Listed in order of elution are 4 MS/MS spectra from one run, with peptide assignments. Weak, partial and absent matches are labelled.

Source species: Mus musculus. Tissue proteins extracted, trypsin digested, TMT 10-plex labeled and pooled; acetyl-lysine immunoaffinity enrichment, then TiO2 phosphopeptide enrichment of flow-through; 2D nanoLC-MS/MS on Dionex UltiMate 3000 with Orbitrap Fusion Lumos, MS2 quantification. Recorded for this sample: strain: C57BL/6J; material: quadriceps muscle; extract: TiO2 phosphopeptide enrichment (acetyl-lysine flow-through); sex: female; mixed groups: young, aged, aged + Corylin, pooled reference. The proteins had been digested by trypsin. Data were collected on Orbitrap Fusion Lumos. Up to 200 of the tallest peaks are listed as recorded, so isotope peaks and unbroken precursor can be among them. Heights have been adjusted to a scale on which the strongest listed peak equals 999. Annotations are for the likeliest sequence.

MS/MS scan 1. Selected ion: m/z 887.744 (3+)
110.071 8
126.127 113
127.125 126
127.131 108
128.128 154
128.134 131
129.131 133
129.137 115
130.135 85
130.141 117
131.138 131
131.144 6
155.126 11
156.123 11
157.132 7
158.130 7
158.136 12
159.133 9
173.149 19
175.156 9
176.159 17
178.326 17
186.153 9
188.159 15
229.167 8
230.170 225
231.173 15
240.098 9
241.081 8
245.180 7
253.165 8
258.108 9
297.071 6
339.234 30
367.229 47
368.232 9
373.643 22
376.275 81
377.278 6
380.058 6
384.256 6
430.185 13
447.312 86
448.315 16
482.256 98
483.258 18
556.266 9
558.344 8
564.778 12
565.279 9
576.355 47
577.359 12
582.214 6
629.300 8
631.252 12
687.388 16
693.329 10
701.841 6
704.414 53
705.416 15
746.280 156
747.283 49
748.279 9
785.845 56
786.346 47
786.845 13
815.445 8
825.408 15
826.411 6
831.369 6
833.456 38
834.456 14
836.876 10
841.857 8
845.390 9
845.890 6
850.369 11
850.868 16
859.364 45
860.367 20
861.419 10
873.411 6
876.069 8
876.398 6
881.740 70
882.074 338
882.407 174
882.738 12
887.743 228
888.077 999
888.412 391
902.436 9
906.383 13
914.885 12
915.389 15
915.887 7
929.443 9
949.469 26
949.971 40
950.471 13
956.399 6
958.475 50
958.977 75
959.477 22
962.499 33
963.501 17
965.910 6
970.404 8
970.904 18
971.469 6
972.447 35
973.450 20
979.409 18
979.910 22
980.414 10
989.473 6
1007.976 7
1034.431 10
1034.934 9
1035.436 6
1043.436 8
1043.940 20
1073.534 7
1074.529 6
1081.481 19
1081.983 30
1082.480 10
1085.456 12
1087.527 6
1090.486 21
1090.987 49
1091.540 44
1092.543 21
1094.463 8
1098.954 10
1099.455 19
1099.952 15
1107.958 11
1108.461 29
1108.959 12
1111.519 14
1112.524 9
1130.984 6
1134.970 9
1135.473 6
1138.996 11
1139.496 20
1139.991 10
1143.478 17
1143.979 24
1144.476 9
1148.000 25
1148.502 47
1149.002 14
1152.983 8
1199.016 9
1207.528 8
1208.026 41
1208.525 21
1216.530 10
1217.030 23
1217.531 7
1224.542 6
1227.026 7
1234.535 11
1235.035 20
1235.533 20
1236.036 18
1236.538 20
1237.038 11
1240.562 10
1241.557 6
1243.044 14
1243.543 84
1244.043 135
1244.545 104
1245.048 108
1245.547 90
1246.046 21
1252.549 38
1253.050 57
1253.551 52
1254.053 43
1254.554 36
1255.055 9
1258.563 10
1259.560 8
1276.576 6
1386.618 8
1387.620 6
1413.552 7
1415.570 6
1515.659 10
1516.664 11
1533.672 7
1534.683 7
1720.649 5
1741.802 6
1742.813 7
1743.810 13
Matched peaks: -
Peptide candidates: unidentified

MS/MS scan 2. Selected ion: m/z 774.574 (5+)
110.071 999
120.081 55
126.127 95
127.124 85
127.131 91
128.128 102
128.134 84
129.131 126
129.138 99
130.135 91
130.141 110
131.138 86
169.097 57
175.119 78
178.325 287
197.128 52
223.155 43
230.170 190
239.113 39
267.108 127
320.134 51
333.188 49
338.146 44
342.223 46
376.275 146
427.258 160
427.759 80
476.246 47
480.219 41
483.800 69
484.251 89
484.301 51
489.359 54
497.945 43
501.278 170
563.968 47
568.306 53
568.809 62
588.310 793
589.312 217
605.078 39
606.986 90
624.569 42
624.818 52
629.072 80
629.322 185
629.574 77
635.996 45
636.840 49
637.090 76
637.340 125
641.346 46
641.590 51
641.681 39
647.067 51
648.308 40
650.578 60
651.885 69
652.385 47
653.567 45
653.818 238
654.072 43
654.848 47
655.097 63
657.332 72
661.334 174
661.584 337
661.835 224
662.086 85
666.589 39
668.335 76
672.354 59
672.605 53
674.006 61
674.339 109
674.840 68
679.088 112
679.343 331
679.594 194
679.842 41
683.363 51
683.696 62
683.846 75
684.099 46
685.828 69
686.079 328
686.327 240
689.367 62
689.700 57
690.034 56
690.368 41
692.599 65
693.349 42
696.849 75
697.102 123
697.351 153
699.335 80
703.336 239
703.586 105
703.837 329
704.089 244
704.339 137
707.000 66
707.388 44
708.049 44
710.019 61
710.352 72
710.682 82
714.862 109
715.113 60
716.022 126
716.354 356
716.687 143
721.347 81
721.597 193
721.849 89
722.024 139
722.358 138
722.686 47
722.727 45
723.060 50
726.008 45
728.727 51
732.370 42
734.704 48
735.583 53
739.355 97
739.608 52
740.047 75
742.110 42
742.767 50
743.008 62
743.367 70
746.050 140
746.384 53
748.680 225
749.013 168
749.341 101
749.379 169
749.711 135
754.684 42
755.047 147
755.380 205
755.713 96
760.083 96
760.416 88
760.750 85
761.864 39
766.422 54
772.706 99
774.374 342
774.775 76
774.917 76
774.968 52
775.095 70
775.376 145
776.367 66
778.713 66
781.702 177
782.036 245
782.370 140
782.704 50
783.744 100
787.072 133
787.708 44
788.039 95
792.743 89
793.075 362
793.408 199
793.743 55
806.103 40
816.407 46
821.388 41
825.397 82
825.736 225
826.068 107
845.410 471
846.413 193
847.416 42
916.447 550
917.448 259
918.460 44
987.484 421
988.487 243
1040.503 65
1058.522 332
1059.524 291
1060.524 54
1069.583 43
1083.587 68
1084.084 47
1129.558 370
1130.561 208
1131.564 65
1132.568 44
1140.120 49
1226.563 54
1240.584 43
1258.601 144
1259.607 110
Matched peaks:
m/z 175.119: y1+
m/z 333.188: y3+
m/z 501.278: y5+
m/z 588.310: y6+
m/z 703.336: y7+
m/z 845.410: y9+
m/z 916.447: y10+
m/z 987.484: y11+
m/z 1058.522: y12+
m/z 1129.558: y13+
m/z 1258.601: y14+
m/z 476.246: b6++
m/z 568.306: b8++
m/z 497.945: b11+++
m/z 484.251: y5-NH3+
m/z 1040.503: y12-H2O+
m/z 1240.584: y14-H2O+
m/z 427.258: b6-H3PO4++
m/z 483.800: b7-H3PO4++
m/z 774.374: precursor^5
m/z 320.134: internal-HEA-H2O
m/z 338.146: internal-HEA
m/z 110.071: H immonium
m/z 230.170: cleaved tag
m/z 126.127: reporter ion
m/z 127.124: reporter ion
m/z 127.131: reporter ion
m/z 128.128: reporter ion
m/z 128.134: reporter ion
m/z 129.131: reporter ion
m/z 129.138: reporter ion
m/z 130.135: reporter ion
m/z 130.141: reporter ion
m/z 131.138: reporter ion
m/z 427.759: b6-H3PO4++ 13C
m/z 484.301: b7-H3PO4++ 13C
m/z 568.809: b8++ 13C
m/z 589.312: y6+ 13C
m/z 846.413: y9+ 13C
m/z 847.416: y9+ 13C2
m/z 917.448: y10+ 13C
m/z 988.487: y11+ 13C
m/z 1059.524: y12+ 13C
m/z 1060.524: y12+ 13C2
m/z 1130.561: y13+ 13C
m/z 1131.564: y13+ 13C2
m/z 1132.568: y13+ 13C3
m/z 1259.607: y14+ 13C
Peptide candidates:
1. [TMT6plex]-S[Phospho]PLRTSLASLRS[Phospho]EQSNGSVLHEAAAAAADSPAGTR via the M+1 peak - 25%
2. [TMT6plex]-S[Phospho]PLRTSLAS[Phospho]LRSEQSNGSVLHEAAAAAADSPAGTR via the M+1 peak - 20%
3. [TMT6plex]-S[Phospho]PLRTSLASLRSEQS[Phospho]NGSVLHEAAAAAADSPAGTR via the M+1 peak - 20%
4. [TMT6plex]-S[Phospho]PLRTSLASLRSEQSNGS[Phospho]VLHEAAAAAADSPAGTR via the M+1 peak - 15%

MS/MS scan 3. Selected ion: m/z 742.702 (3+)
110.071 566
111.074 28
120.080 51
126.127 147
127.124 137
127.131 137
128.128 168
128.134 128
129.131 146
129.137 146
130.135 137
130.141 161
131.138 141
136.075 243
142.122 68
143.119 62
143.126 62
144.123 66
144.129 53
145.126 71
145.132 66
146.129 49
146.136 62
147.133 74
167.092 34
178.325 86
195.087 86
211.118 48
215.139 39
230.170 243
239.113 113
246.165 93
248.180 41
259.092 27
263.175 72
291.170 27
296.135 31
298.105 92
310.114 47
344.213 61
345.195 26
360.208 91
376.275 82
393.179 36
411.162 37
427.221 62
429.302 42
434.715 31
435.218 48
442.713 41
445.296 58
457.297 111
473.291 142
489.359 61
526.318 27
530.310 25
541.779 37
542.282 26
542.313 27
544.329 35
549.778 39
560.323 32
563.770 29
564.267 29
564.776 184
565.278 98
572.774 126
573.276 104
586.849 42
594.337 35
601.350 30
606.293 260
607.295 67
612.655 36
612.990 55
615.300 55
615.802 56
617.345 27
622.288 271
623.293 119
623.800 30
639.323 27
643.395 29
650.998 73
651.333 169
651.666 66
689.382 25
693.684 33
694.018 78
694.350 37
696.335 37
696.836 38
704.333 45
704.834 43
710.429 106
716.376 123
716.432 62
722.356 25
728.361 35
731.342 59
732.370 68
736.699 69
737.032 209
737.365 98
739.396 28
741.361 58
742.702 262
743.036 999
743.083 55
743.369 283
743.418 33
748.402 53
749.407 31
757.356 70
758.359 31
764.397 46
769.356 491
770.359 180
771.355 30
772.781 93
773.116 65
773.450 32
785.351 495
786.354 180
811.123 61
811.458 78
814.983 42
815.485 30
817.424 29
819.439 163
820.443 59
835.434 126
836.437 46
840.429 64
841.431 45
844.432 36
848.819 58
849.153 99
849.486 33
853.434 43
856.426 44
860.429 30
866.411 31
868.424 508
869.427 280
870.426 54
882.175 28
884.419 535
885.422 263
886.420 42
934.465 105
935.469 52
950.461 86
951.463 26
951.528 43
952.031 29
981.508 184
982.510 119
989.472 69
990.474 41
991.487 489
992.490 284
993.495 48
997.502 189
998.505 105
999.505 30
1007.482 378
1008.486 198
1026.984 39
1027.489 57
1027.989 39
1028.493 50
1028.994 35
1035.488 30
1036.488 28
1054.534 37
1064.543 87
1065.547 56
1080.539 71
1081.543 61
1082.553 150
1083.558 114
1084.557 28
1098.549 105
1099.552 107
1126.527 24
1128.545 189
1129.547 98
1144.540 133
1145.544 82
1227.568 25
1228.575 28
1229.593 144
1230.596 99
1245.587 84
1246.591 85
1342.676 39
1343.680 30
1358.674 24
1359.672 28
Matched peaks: -
Peptide candidates: none found

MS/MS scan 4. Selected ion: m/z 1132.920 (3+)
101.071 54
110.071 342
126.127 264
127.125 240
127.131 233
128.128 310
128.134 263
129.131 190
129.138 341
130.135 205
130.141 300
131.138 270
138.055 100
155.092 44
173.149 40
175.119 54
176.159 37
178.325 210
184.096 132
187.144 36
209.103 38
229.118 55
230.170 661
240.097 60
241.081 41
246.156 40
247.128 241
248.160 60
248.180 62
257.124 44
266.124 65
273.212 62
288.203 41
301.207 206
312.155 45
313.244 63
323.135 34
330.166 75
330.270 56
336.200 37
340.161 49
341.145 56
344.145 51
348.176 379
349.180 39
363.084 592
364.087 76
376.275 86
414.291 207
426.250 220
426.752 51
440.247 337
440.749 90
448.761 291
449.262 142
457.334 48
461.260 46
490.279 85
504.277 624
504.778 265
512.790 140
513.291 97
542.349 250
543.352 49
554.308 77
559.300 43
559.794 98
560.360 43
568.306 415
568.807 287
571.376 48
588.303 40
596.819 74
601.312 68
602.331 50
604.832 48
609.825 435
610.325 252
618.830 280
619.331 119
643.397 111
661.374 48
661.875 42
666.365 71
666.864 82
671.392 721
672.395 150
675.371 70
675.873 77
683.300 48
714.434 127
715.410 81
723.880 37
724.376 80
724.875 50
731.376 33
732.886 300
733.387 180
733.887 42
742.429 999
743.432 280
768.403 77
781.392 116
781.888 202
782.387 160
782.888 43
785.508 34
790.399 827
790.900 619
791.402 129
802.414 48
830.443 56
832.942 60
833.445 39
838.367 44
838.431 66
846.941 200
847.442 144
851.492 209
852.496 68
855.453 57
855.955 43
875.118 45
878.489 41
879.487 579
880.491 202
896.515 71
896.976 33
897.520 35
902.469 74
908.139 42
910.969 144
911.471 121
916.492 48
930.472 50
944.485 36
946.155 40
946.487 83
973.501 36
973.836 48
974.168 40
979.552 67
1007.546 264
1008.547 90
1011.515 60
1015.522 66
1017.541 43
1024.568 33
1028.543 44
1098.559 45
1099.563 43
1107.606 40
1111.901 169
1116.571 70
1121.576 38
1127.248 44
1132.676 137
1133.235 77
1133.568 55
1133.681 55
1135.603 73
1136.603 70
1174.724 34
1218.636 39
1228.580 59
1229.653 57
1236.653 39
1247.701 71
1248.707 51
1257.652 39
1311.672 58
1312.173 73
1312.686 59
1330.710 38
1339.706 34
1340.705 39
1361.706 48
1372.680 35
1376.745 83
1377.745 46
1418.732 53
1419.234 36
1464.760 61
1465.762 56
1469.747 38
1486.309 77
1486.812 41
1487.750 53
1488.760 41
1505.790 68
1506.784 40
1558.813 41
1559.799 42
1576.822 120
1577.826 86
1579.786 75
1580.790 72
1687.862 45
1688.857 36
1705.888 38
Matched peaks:
m/z 376.275: y1+
m/z 1247.701: y8+
m/z 1376.745: y9+
m/z 1505.790: y10+
m/z 1576.822: y11+
m/z 301.207: b1+
m/z 414.291: b2+
m/z 542.349: b3+
m/z 671.392: b4+
m/z 742.429: b5+
m/z 879.487: b6+
m/z 440.247: b6++
m/z 1007.546: b7+
m/z 504.277: b7++
m/z 1135.603: b8+
m/z 568.306: b8++
m/z 1236.653: b9+
m/z 618.830: b9++
m/z 675.371: b10++
m/z 1464.760: b11+
m/z 732.886: b11++
m/z 1579.786: b12+
m/z 790.399: b12++
m/z 846.941: b13++
m/z 910.969: b14++
m/z 946.487: b15++
m/z 1558.813: y11-H2O+
m/z 1687.862: y12-NH3+
m/z 559.300: b8-H2O++
m/z 559.794: b8-NH3++
m/z 1218.636: b9-H2O+
m/z 609.825: b9-H2O++
m/z 666.365: b10-H2O++
m/z 666.864: b10-NH3++
m/z 723.880: b11-H2O++
m/z 724.376: b11-NH3++
m/z 781.392: b12-H2O++
m/z 781.888: b12-NH3++
m/z 838.431: b13-NH3++
m/z 273.212: a1+
m/z 643.397: a4+
m/z 714.434: a5+
m/z 851.492: a6+
m/z 979.552: a7+
m/z 1107.606: a8+
m/z 1127.248: precursor-NH3+++
m/z 209.103: internal-AH
m/z 229.118: internal-LD
m/z 257.124: internal-QQ
m/z 266.124: internal-HQ
m/z 312.155: internal-TLD-H2O
m/z 330.166: internal-TLD
m/z 344.145: internal-DK[Succinyl]
m/z 101.071: Q immonium
m/z 110.071: H immonium
m/z 230.170: cleaved tag
m/z 126.127: reporter ion
m/z 127.125: reporter ion
m/z 127.131: reporter ion
m/z 128.128: reporter ion
m/z 128.134: reporter ion
m/z 129.131: reporter ion
m/z 129.138: reporter ion
m/z 130.135: reporter ion
m/z 130.141: reporter ion
m/z 131.138: reporter ion
m/z 440.749: b6++ 13C
m/z 504.778: b7++ 13C
m/z 543.352: b3+ 13C
m/z 568.807: b8++ 13C
m/z 610.325: b9-H2O++ 13C
m/z 619.331: b9++ 13C
m/z 672.395: b4+ 13C
m/z 675.873: b10++ 13C
m/z 724.875: b11-NH3++ 13C
m/z 733.387: b11++ 13C
m/z 733.887: b11++ 13C2
m/z 743.432: b5+ 13C
m/z 782.387: b12-NH3++ 13C
m/z 782.888: b12-NH3++ 13C2
m/z 790.900: b12++ 13C
m/z 791.402: b12++ 13C2
m/z 847.442: b13++ 13C
m/z 852.496: a6+ 13C
m/z 880.491: b6+ 13C
m/z 911.471: b14++ 13C
m/z 1008.547: b7+ 13C
m/z 1136.603: b8+ 13C
m/z 1248.707: y8+ 13C
m/z 1377.745: y9+ 13C
m/z 1465.762: b11+ 13C
m/z 1506.784: y10+ 13C
m/z 1577.826: y11+ 13C
m/z 1580.790: b12+ 13C
m/z 1688.857: y12-NH3+ 13C
Peptide candidates:
1. [TMT6plex]-ALQEAHQQTLDDLQAEEDK[Succinyl]VNTLTK[TMT6plex] - 80%